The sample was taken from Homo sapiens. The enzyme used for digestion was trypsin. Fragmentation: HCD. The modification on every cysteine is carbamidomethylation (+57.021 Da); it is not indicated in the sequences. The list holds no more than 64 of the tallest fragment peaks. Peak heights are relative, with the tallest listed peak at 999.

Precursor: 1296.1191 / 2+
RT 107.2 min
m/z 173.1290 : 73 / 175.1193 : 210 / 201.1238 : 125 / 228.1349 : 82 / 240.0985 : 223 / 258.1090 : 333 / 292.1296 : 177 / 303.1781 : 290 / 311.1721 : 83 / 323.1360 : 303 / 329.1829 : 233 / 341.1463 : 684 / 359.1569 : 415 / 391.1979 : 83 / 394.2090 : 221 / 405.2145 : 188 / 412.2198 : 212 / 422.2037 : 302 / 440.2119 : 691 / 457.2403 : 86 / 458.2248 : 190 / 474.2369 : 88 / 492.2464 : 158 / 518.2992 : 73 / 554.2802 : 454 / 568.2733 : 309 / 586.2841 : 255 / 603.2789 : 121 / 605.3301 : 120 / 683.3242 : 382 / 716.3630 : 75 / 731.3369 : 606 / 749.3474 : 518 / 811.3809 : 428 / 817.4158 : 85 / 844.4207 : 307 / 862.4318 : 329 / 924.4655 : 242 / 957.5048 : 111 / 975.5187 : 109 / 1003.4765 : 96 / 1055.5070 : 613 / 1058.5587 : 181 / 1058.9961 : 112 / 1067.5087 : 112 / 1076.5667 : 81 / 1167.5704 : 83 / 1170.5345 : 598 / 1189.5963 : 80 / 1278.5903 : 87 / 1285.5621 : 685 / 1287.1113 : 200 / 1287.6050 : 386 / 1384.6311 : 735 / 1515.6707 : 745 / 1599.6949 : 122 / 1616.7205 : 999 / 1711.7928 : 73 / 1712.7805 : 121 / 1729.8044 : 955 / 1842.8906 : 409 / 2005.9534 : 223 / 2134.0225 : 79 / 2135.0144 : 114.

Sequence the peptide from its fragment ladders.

With m/z 1296.1191 and charge 2+, the precursor has a neutral mass of 2590.224 Da.

y ladder, read from the C-terminal end, beginning with water plus a proton (19.018):
y1 175.1193: +156.1015 = R
y2 303.1781: +128.0588 = Q
y4 554.2802: +251.1021 = possibly H + N
y5 683.3242: +129.0440 = E
y6 811.3809: +128.0567 = Q
y7 924.4655: +113.0846 = L/I
y8 1055.5070: +131.0415 = M
y9 1170.5345: +115.0275 = D
y10 1285.5621: +115.0276 = D
y11 1384.6311: +99.0690 = V
y12 1515.6707: +131.0396 = M
y13 1616.7205: +101.0498 = T
y14 1729.8044: +113.0839 = L/I
y15 1842.8906: +113.0862 = L/I
y16 2005.9534: +163.0628 = Y
y17 2134.0225: +128.0691 = Q
Step from the final y ion to the whole peptide (MH+): 457.21 = unidentified residues

b series, N-terminal end first, starting from the mass of a proton (1.007):
b2 258.1090: +257.1017 = possibly A + W, or C(+57.02) + P, or E + Q
b3 359.1569: +101.0479 = T
b4 458.2248: +99.0679 = V
b5 586.2841: +128.0593 = Q
b6 749.3474: +163.0633 = Y
b7 862.4318: +113.0844 = L/I
b8 975.5187: +113.0869 = L/I
b9 1076.5667: +101.0480 = T

Sequence with mass gaps: [gap 257.1017]TVQYLLTMVDDMLQE[gap 251.1021]QR. I and L are not distinguished.

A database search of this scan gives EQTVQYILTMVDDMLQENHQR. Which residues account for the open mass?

257.1017 = EQ (calculated 257.101)
251.1021 = NH (calculated 251.102)
Its calculated mass is 2590.216 Da, and the precursor gives 2590.224.

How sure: 0.99
Labelled peaks:
173.1290	internal TV-CO
175.1193	y1
201.1238	internal TV
228.1349	internal VQ
240.0985	b2-H2O
258.1090	b2
292.1296	internal QY
303.1781	y2
311.1721	internal QTV-H2O
329.1829	internal QTV
341.1463	b3-H2O
359.1569	b3
391.1979	internal VQY
405.2145	internal QYI
440.2119	b4-H2O
457.2403	internal QTVQ
458.2248	b4
492.2464	internal TVQY
518.2992	internal QYIL
554.2802	y4
568.2733	b5-H2O
586.2841	b5
683.3242	y5
731.3369	b6-H2O
749.3474	b6
811.3809	y6
844.4207	b7-H2O
862.4318	b7
924.4655	y7
957.5048	b8-H2O
975.5187	b8
1003.4765	y16++
1055.5070	y8
1058.5587	b9-H2O
1058.9961	y17-NH3++
1067.5087	y17++
1076.5667	b9
1167.5704	y19++
1170.5345	y9
1189.5963	b10-H2O
1285.5621	y10
1287.1113	precursor-H2O++
1287.6050	precursor-NH3++
1384.6311	y11
1515.6707	y12
1599.6949	y13-NH3
1616.7205	y13
1711.7928	y14-H2O
1712.7805	y14-NH3
1729.8044	y14
1842.8906	y15
2005.9534	y16
2134.0225	y17
2135.0144	y17 isotope